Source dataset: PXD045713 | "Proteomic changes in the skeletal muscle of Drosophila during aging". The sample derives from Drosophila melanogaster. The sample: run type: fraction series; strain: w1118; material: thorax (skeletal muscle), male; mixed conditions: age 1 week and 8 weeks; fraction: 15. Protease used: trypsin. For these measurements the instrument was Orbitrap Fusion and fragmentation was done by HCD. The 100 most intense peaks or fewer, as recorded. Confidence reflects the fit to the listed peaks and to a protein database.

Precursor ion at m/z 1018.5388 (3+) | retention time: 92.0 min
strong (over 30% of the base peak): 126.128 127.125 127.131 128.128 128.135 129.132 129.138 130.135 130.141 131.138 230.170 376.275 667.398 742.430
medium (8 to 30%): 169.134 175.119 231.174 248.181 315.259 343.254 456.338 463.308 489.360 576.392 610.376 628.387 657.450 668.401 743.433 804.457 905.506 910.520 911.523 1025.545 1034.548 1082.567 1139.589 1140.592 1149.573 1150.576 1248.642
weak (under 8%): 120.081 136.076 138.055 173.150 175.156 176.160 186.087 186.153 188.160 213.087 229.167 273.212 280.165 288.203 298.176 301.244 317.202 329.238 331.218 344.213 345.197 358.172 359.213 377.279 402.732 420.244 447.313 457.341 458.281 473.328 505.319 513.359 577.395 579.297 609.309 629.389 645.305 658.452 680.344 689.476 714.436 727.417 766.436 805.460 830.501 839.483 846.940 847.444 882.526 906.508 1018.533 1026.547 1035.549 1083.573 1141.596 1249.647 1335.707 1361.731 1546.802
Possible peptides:
* (tmt)-LIGDNPADGGPVTANAIVDETHGFSK(tmt) - 99%
Chemical formula: C128[13C]8H215N33[15N]2O44
Calculated monoisotopic mass: 3052.5871 Da
Explained intensity: 82%
From protein: Calpain-A (CalpA, Q11002)
Taxon: Drosophila melanogaster
Residues the ladder does not order: P11-V12, T13-A14, N15-A16
What each peak is:
tag ion	230.170
reporter	127.131
y(1)	376.275
reporter	131.138
reporter	128.135
reporter	129.138
reporter	130.135
reporter	129.132
reporter	128.128
reporter	126.128
reporter	130.141
y(4)	667.398
reporter	127.125
b(5)	742.430
b(4)	628.387
b(1)	343.254
b(7)	910.520
b(10)	1139.589
y(2)	463.308
y(5)	804.457
y(9)	1248.642
b(8)	1025.545
b(5) iso1	743.433
y(8)	1149.573
b(10) iso1	1140.592
b(2)	456.338
y(3)	610.376
y(4) iso1	668.401
b(7) iso1	911.523
a(1)	315.259
b(9)	1082.567
y(6)	905.506
y(8) iso1	1150.576
y(7)	1034.548
tag ion iso1	231.174
y(5) iso1	805.460
y(9) iso1	1249.647
b(4) iso1	629.389
b(9) iso1	1083.573
y(1) iso1	377.279
a(5)	714.436
imm. F	120.081
y(7) iso1	1035.549
b(3)	513.359
int(PVT-H2O)	280.165
b(8) iso1	1026.547
y(10)	1361.731
y(5)++	402.732
int(TANA)	358.172
a(7)	882.526
b(12)	1335.707
y(6) iso1	906.508
int(PVT)	298.176
b(6)	839.483
prec+++	1018.533
y(12)	1546.802
b(10) iso2	1141.596
b(2) iso1	457.341
int(AN)	186.087